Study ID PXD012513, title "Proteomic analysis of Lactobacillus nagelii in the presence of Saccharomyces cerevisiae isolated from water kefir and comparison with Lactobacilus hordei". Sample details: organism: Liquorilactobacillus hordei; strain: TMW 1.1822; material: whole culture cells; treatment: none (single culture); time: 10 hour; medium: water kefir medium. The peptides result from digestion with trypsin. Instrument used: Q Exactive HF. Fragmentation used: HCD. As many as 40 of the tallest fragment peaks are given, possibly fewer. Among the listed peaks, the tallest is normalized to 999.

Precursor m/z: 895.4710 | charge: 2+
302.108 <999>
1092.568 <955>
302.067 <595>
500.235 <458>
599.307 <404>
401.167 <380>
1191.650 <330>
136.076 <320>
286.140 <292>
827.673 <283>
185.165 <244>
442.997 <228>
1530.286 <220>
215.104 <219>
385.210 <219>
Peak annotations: 215.104: b2, 286.140: b3, 385.210: internal VADV, 401.167: b4, 500.235: b5, 599.307: b6, 1092.568: y11, 1191.650: y12
Hits:
1. DVADVVVADGFTGNAVLK - very likely
PTMs: none; Elemental formula: C79H128N20O27; Monoisotopic mass: 1788.9258 Da; Precursor mass error: +0.9 ppm; Matched intensity: 53%; Bond coverage: 6 of 17; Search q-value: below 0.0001; Residues the ladder does not order: D1-V2, A8-K18